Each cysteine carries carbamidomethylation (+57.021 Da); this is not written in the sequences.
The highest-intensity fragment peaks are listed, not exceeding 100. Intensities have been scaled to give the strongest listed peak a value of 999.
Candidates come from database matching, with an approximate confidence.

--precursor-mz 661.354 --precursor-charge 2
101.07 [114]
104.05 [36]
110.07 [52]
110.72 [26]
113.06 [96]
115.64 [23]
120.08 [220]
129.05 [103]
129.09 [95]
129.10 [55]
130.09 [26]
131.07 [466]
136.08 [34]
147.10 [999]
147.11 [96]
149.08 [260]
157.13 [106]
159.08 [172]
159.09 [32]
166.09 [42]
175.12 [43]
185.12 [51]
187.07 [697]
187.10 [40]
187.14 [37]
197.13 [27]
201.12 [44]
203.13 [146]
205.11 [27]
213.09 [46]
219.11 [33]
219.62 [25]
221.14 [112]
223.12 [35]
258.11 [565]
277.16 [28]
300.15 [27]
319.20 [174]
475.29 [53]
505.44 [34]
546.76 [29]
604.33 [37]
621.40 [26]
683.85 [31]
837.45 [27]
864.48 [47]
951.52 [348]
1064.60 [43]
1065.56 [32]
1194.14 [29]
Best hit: DAAISFLEGVTAK, secure
Elemental formula: C59H96N14O20 | Theoretical neutral mass: 1320.6925 Da | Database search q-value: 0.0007 | Taxon: Oryza sativa | Measured neutral mass: 1320.693 Da | Residues the ladder does not order: D1-A2, F6-L7, G9-V10, T11-A12
What each peak is:
187.07	b2
258.11	b3
951.52	y9
120.08	Imm-F
319.20	y3
159.08	a2
147.11	y1
129.10	y1-H2O
475.29	y5
864.48	y8
201.12	y2-NH3
1064.60	y10
604.33	y6
130.09	y1-NH3

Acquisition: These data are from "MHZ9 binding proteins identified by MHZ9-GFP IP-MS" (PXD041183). Sample: Oryza sativa. Recorded for this sample: material: etiolated seedlings; treatment: ethylene; dose: 10 μL/L; time: 8 h ethylene, 2-day-old seedlings; extract: GFP-Trap immunoprecipitation. Enzyme used for proteolysis: trypsin. Instrument: Q Exactive.